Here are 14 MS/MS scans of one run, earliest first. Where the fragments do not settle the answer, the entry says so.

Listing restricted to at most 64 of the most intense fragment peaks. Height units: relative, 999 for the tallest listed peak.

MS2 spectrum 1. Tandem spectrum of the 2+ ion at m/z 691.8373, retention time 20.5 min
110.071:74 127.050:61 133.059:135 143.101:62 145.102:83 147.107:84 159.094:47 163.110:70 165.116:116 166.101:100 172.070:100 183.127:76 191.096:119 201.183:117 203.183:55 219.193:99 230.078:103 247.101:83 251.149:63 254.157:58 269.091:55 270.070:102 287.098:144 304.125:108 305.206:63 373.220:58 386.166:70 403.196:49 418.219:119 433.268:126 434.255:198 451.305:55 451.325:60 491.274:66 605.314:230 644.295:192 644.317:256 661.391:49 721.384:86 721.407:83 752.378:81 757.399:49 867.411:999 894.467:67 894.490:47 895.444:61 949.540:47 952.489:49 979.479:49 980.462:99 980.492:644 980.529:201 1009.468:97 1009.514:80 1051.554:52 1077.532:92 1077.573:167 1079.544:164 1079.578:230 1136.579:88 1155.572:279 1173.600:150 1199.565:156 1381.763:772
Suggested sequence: (+304.21)-EGNFDLVGNN
ID confidence: 99%
Calculated monoisotopic mass: 1381.6781 Da | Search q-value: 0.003
Marked peaks:
m/z 133.059: y1
m/z 230.078: y2-NH3
m/z 247.101: y2
m/z 287.098: y3-NH3
m/z 304.125: y3
m/z 386.166: y4-NH3
m/z 403.196: y4
m/z 434.255: b1
m/z 491.274: b2
m/z 605.314: b3
m/z 752.378: b4
m/z 867.411: b5
m/z 980.492: b6
m/z 1079.578: b7
m/z 1136.579: b8

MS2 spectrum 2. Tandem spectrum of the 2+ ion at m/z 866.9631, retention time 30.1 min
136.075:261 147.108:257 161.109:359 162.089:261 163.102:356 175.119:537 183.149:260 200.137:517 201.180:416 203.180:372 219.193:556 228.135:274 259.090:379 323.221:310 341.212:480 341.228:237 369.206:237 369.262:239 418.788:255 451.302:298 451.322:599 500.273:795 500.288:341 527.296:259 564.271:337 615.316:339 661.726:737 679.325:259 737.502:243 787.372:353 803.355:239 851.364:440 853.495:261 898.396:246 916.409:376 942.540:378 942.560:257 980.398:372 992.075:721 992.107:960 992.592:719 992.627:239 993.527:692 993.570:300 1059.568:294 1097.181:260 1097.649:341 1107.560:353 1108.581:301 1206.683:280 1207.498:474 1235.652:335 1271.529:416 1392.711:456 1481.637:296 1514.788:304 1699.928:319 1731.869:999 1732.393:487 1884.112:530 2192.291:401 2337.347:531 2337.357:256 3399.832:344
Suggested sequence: NILWVNPDC(+57.02)GLK(+304.21)
ID confidence: 80%
Marked peaks:
m/z 200.137: a2
m/z 228.135: b2
m/z 341.212: b3
m/z 451.322: y1
m/z 527.296: b4
m/z 993.527: y6
m/z 1107.560: y7
m/z 1392.711: y9

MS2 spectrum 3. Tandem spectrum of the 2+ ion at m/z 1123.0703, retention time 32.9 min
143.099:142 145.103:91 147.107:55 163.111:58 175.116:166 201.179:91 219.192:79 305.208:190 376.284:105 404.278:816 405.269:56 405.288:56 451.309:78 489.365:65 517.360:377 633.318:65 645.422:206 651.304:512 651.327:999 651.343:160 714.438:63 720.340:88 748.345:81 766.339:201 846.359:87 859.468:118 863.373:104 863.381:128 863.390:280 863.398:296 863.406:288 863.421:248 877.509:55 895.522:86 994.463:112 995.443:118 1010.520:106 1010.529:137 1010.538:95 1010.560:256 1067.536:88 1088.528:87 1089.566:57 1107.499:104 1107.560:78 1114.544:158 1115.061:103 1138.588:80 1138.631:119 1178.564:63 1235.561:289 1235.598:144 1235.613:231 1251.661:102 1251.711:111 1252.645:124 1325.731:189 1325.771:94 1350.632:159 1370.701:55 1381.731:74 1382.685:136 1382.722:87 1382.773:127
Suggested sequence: (+304.21)-VLQSYNGAIMPN(+0.98)GGQSFR selected as M+1
ID confidence: 75%
Marked peaks:
m/z 175.116: y1
m/z 376.284: a1
m/z 404.278: b1
m/z 489.365: a2
m/z 517.360: b2
m/z 633.318: y6-H2O
m/z 645.422: b3
m/z 651.327: y6
m/z 714.438: b4-H2O
m/z 748.345: y7-H2O
m/z 766.339: y7
m/z 846.359: y8-NH3
m/z 863.398: y8
m/z 877.509: b5-H2O
m/z 895.522: b5
m/z 1178.564: y11
m/z 1235.598: y12
m/z 1381.731: b10
m/z 1382.722: b10 iso1

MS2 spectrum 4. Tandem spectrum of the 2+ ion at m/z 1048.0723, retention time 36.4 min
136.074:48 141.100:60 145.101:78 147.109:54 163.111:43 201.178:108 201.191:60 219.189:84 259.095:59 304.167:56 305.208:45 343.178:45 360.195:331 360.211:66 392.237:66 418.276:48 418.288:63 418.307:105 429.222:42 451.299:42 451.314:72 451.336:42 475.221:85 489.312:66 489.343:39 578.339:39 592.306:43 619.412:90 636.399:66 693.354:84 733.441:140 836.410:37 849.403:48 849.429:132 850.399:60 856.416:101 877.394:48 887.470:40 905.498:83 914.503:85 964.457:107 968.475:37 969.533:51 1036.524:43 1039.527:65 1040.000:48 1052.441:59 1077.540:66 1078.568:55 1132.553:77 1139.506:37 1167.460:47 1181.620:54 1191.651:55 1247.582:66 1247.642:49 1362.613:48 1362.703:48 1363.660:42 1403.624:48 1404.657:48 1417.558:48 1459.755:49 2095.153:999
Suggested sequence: (+304.21)-LAFYDYIGN(+0.98)NPAK(+304.21)
ID confidence: 98%
Calculated monoisotopic mass: 2094.1247 Da | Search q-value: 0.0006
Marked peaks:
m/z 136.074: Y immonium
m/z 451.314: y1
m/z 489.343: b2
m/z 619.412: y3
m/z 636.399: b3
m/z 733.441: y4
m/z 905.498: y6
m/z 914.503: b5
m/z 1077.540: b6
m/z 1247.642: b8
m/z 1362.703: b9
m/z 1459.755: y10

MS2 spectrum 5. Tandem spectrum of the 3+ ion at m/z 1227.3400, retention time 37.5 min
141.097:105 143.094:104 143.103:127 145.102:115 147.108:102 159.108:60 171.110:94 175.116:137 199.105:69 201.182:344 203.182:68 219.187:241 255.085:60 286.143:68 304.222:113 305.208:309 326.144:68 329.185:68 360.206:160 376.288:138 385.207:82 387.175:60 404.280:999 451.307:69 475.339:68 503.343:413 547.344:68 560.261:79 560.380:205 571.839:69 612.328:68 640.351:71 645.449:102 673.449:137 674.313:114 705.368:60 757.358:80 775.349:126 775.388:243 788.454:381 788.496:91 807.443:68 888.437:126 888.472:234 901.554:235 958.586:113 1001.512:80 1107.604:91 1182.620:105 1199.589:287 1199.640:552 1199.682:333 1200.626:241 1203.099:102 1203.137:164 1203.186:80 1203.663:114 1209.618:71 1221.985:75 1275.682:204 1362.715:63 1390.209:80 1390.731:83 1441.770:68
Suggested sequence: (+304.21)-VVGIDLGTTN(+0.98)SAVAAMEGGK(+304.21)PTIITNAEGQR
ID confidence: 85%
Not ruled out: (+304.21)-VVGIDLGTTNSAVAAMEGGK(+304.21)PTIITNAEGQR selected as M+1 5%
Either deamidation, or the instrument picked a heavier isotope.
Calculated monoisotopic mass: 3678.9712 Da
Marked peaks (best match):
m/z 175.116: y1
m/z 376.288: a1
m/z 385.207: internal VGID
m/z 404.280: b1
m/z 503.343: b2
m/z 547.344: internal GGK(+304.21)
m/z 560.380: b3
m/z 673.449: b4
m/z 674.313: y6
m/z 757.358: y7-H2O
m/z 788.496: b5
m/z 888.437: y8
m/z 901.554: b6
m/z 958.586: b7
m/z 1001.512: y9
m/z 1182.620: y11-NH3
m/z 1199.640: y11
m/z 1203.137: y21(2+)
m/z 1275.682: b10
m/z 1362.715: b11
m/z 1390.209: y25(2+)

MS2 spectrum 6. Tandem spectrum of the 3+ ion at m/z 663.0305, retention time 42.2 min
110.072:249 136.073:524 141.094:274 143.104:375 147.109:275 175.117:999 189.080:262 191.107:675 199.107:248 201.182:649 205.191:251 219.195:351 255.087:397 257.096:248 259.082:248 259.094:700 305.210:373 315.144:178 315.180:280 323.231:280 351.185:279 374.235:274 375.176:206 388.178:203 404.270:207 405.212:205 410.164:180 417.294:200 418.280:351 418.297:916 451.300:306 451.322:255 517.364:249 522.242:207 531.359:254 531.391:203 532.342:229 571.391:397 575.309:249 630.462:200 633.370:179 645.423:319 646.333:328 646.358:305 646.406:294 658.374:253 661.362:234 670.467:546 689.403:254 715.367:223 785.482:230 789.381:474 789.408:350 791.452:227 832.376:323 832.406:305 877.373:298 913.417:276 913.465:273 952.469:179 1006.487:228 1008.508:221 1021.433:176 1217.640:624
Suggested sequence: (+304.21)-ILDQGQAGDN(+0.98)VGLLLR
ID confidence: 70%
Marked peaks:
m/z 175.117: y1
m/z 305.210: intact tag
m/z 418.297: b1
m/z 571.391: y5
m/z 646.406: b3
m/z 670.467: y6
m/z 785.482: y7

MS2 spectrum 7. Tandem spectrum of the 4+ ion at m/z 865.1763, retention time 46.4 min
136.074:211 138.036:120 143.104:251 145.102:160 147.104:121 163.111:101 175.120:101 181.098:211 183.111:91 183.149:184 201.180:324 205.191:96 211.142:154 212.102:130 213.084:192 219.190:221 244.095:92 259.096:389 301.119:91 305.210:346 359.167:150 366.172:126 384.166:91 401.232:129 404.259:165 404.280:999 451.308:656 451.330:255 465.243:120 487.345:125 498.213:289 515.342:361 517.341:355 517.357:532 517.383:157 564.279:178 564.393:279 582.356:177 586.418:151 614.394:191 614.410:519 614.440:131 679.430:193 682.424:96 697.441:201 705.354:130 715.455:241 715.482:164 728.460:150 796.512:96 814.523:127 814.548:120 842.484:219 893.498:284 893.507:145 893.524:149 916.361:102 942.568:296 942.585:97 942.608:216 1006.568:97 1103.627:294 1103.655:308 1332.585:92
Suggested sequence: (+304.21)-VIPNFMC(+57.02)QGGDFTAGN(+0.98)GTGGESIYDIK(+304.21)
ID confidence: 50%
Not ruled out: (+304.21)-VIPNFMC(+57.02)QGGDFTAGNGTGGESIYDIK(+304.21) selected as M+1 35%
Either deamidation, or the instrument picked a heavier isotope.
Marked peaks (best match):
m/z 136.074: Y immonium
m/z 305.210: intact tag
m/z 359.167: internal PNF
m/z 404.280: b1
m/z 451.308: y1
m/z 517.357: b2
m/z 564.393: y2
m/z 586.418: a3
m/z 614.410: b3
m/z 679.430: y3
m/z 728.460: b4
m/z 842.484: y4
m/z 1006.568: b6

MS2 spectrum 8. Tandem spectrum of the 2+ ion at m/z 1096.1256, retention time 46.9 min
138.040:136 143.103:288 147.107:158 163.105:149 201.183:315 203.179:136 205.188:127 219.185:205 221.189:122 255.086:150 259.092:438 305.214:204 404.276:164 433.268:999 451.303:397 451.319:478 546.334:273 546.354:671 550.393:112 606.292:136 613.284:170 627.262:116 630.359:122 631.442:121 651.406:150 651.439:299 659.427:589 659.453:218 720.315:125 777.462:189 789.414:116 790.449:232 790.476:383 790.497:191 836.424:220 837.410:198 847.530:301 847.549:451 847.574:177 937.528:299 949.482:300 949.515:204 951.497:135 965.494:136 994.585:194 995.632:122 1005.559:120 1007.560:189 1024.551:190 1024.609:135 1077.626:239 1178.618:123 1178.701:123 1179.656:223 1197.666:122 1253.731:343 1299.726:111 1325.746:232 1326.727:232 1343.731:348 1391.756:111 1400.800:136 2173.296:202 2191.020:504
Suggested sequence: (+304.21)-QILMFSATFPVTVK(+304.21) selected as M+1
ID confidence: 99%
Calculated monoisotopic mass: 2189.2744 Da | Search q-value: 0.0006
Marked peaks:
m/z 433.268: b1
m/z 451.319: y1
m/z 546.354: b2
m/z 550.393: y2
m/z 631.442: a3
m/z 651.439: y3
m/z 659.427: b3
m/z 790.476: b4
m/z 847.549: y5
m/z 1007.560: b6-NH3
m/z 1253.731: y9
m/z 1343.731: b9
m/z 1400.800: y10

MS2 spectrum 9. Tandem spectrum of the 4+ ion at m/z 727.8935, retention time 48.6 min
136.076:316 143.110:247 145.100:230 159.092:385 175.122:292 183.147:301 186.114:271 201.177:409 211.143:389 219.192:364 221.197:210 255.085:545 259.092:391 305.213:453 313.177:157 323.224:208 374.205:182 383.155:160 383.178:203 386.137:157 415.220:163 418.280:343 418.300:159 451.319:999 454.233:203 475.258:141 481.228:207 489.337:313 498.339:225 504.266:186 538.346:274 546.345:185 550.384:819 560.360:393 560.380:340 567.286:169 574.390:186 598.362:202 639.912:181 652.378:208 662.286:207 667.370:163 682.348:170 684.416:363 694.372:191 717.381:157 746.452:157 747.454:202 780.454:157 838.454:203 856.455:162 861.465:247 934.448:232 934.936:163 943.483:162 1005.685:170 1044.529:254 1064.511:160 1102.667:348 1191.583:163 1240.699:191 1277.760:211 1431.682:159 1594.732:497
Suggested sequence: (+304.21)-IAAWN(+0.98)SDQLPIYEPGLDAVVK(+304.21)
ID confidence: 80%
Not ruled out: (+304.21)-IAAWNSDQ(+0.98)LPIYEPGLDAVVK(+304.21) 5%
Too few site-determining ions to place the modification firmly.
Marked peaks (best match):
m/z 136.076: Y immonium
m/z 159.092: W immonium
m/z 305.213: intact tag
m/z 374.205: internal PIY
m/z 418.300: b1
m/z 451.319: y1
m/z 454.233: internal DQLP
m/z 489.337: b2
m/z 550.384: y2
m/z 560.380: b3
m/z 746.452: b4
m/z 861.465: b5
m/z 1102.667: y8
m/z 1191.583: b8

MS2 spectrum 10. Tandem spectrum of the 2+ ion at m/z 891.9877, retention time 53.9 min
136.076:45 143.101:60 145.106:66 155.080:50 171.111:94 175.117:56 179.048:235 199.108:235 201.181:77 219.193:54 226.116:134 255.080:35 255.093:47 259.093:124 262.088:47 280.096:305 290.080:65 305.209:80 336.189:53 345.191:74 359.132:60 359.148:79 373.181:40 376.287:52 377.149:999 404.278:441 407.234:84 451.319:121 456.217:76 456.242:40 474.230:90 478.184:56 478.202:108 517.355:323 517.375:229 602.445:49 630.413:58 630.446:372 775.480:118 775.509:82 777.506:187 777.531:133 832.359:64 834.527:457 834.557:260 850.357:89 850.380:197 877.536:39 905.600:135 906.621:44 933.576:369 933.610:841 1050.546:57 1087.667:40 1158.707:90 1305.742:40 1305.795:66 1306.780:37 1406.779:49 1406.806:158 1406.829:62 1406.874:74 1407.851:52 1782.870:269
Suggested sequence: (+304.21)-VIIFGVPGAFTPTC(+57.02)
ID confidence: 99%
Calculated monoisotopic mass: 1781.9693 Da | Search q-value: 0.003
Marked peaks:
m/z 155.080: internal PG
m/z 171.111: internal TP-CO
m/z 179.048: y1
m/z 199.108: internal TP
m/z 226.116: internal PGA
m/z 262.088: y2-H2O
m/z 280.096: y2
m/z 305.209: intact tag
m/z 359.132: y3-H2O
m/z 376.287: a1
m/z 377.149: y3
m/z 404.278: b1
m/z 474.230: internal PGAFT
m/z 478.202: y4
m/z 517.375: b2
m/z 602.445: a3
m/z 630.446: b3
m/z 777.506: b4
m/z 832.359: y8-H2O
m/z 834.527: b5
m/z 850.380: y8
m/z 933.610: b6
m/z 1087.667: b8
m/z 1158.707: b9
m/z 1305.795: b10
m/z 1406.829: b11

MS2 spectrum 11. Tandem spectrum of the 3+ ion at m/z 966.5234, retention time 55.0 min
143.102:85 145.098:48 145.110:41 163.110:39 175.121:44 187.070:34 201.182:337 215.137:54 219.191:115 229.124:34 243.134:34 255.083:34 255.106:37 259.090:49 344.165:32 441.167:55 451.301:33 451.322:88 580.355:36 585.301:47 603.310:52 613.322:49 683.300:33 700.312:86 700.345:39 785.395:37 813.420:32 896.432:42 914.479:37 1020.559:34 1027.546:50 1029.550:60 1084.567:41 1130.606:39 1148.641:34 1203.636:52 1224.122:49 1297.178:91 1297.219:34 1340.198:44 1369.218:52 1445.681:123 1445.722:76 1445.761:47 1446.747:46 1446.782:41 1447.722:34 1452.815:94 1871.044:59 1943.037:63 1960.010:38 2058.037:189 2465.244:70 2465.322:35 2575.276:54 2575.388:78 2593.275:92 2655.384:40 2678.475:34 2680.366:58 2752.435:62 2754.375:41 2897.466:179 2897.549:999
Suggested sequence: LEGERDITLGFVDLLRDDFIEK(+304.21)
ID confidence: 90%
Calculated monoisotopic mass: 2896.5489 Da | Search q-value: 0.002
Marked peaks:
m/z 215.137: a2
m/z 243.134: b2
m/z 451.322: y1
m/z 580.355: y2
m/z 585.301: b5
m/z 683.300: b6-NH3
m/z 813.420: b7
m/z 896.432: b8-H2O
m/z 1027.546: b9
m/z 1084.567: b10
m/z 1148.641: y17-NH3(2+)
m/z 1224.122: b21(2+)
m/z 1445.722: b13
m/z 1452.815: y9
m/z 1871.044: y13
m/z 1943.037: b17
m/z 2058.037: b18
m/z 2655.384: y20
m/z 2897.549: prec

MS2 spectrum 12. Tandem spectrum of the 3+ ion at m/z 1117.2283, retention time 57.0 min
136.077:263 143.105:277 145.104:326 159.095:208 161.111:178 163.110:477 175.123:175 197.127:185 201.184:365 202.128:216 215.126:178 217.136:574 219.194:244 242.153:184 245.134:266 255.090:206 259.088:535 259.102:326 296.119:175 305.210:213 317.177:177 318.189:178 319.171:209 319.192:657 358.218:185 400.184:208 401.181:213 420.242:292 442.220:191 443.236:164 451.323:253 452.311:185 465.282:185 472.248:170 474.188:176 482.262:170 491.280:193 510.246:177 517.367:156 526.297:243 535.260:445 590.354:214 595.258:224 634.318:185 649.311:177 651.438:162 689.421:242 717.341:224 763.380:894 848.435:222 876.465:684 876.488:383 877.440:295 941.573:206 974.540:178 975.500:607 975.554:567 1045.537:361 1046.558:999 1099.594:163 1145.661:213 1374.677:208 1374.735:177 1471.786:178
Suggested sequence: (+304.21)-DDVELVAVNDPFINTDYMTYMFK(+304.21) selected as M+1
ID confidence: 30%
Not ruled out: (+304.21)-DDVELVAVN(+0.98)DPFINTDYMTYMFK(+304.21) 5%; (+304.21)-DDVELVAVNDPFIN(+0.98)TDYMTYMFK(+304.21) 5%
Either deamidation, or the instrument picked a heavier isotope.
Marked peaks (best match):
m/z 136.077: Y immonium
m/z 400.184: internal AVND
m/z 420.242: b1
m/z 451.323: y1
m/z 535.260: b2
m/z 763.380: b4
m/z 876.465: b5
m/z 1046.558: b7
m/z 1471.786: b11

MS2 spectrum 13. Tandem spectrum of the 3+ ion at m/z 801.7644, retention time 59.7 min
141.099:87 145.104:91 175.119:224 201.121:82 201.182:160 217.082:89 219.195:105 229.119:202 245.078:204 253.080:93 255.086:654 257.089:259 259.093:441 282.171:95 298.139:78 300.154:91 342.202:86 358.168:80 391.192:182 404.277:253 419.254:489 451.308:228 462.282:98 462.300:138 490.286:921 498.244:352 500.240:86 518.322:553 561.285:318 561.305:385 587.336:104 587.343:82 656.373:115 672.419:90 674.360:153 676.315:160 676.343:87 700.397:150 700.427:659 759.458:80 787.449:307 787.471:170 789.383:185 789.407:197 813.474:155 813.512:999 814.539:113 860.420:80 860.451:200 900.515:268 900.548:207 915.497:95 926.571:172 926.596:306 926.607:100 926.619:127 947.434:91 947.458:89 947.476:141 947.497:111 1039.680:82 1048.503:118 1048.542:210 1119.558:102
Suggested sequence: (+304.21)-NAPILILDEATSALDAVSER selected as M+1
ID confidence: 99%
Calculated monoisotopic mass: 2401.3007 Da | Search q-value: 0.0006
Marked peaks:
m/z 175.119: y1
m/z 217.082: internal SE
m/z 229.119: internal LD
m/z 245.078: internal DE
m/z 300.154: internal ALD
m/z 342.202: internal ILD
m/z 391.192: y3
m/z 419.254: b1
m/z 462.300: a2
m/z 490.286: b2
m/z 561.305: y5
m/z 587.343: b3
m/z 676.315: y6
m/z 700.427: b4
m/z 789.407: y7
m/z 813.512: b5
m/z 860.451: y8
m/z 926.596: b6
m/z 947.476: y9
m/z 1039.680: b7
m/z 1119.558: y11

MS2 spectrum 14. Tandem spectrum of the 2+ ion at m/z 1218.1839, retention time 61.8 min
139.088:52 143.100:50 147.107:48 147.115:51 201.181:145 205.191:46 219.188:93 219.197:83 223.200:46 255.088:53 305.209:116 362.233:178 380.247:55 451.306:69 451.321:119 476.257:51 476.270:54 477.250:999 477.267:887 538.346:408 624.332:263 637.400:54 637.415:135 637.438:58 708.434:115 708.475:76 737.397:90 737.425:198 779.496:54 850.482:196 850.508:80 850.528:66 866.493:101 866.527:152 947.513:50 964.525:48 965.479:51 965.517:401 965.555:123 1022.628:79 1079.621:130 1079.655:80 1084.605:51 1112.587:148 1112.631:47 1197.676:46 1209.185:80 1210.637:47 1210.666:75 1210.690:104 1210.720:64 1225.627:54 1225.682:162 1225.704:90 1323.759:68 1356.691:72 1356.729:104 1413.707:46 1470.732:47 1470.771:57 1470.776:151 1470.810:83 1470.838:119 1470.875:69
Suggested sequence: (+304.21)-GN(+0.98)FLIDFLMGGVSAAVSK(+304.21)
ID confidence: 90%
Calculated monoisotopic mass: 2434.3391 Da
Marked peaks:
m/z 362.233: b1
m/z 451.321: y1
m/z 477.267: b2
m/z 538.346: y2
m/z 624.332: b3
m/z 637.415: y3
m/z 737.425: b4
m/z 779.496: y5
m/z 850.508: b5
m/z 866.527: y6
m/z 947.513: b6-H2O
m/z 965.517: b6
m/z 1022.628: y8
m/z 1079.621: y9
m/z 1084.605: a7
m/z 1112.587: b7
m/z 1209.185: prec-H2O(2+)
m/z 1210.666: y10
m/z 1225.682: b8
m/z 1323.759: y11
m/z 1356.729: b9
m/z 1470.771: b11
m/z 1470.838: y12

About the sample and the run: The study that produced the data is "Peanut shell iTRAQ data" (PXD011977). Source organism: Arachis hypogaea. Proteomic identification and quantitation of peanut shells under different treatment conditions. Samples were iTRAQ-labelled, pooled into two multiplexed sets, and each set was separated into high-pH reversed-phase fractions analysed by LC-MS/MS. Enzymatic digestion was performed using trypsin. Analysis was carried out on TripleTOF 5600.